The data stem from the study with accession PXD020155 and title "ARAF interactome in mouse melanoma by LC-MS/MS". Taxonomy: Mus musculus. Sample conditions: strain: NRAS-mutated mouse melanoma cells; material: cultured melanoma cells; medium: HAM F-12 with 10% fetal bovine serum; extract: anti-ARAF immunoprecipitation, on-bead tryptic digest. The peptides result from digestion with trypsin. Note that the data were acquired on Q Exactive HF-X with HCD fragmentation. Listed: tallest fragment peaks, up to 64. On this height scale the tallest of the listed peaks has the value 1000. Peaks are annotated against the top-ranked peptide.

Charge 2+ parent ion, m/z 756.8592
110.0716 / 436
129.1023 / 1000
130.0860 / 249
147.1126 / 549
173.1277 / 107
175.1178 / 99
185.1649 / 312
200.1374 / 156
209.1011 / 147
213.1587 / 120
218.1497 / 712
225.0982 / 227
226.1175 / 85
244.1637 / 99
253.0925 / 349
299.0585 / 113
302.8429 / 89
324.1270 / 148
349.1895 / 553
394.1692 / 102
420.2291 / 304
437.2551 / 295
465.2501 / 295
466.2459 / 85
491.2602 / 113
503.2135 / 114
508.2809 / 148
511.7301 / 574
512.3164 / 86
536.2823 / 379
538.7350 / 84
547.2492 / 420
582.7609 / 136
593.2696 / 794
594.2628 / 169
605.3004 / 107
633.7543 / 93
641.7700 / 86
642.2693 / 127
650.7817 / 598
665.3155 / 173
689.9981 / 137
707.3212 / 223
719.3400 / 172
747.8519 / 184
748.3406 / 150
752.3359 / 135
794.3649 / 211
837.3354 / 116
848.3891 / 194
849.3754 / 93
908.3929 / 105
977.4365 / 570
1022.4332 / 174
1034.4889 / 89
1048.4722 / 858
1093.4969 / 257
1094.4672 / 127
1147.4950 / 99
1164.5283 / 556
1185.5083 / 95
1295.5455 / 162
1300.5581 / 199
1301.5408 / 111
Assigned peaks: 110.0716 imm(H), 129.1023 y1-H2O, 130.0860 y1-NH3, 147.1126 y1, 185.1649 a2, 200.1374 y2-H2O, 209.1011 internal HA, 213.1587 b2, 218.1497 y2, 225.0982 internal DH-CO, 253.0925 internal DH, 324.1270 internal DHA, 349.1895 y3, 420.2291 y4, 465.2501 b4, 491.2602 y5, 503.2135 b9-NH3^2, 511.7301 b9^2, 536.2823 b5, 538.7350 b10-NH3^2, 547.2492 b10^2, 582.7609 b11^2, 593.2696 y11^2, 605.3004 y6, 641.7700 y12-H2O^2, 642.2693 y12-NH3^2, 650.7817 y12^2, 665.3155 b6, 707.3212 y13^2, 719.3400 y7, 747.8519 precursor-H2O^2, 748.3406 precursor-NH3^2, 794.3649 b7, 848.3891 y8, 908.3929 b8, 977.4365 y9, 1048.4722 y10, 1093.4969 b10, 1147.4950 b11-NH3, 1164.5283 b11, 1185.5083 y11, 1295.5455 b12, 1300.5581 y12
Potential peptides:
* VLDHAEENNAAMAK 99%
Chemical formula: C62H101N19O23S
Calculated monoisotopic mass: 1511.7038 Da
Mass error: +0.0 ppm
Matched intensity: 84%
Bonds covered: 13 of 13
Protein match: Uracil phosphoribosyltransferase homolog (Uprt, B1AVZ0)
Species: Mus musculus
Order taken from the database: none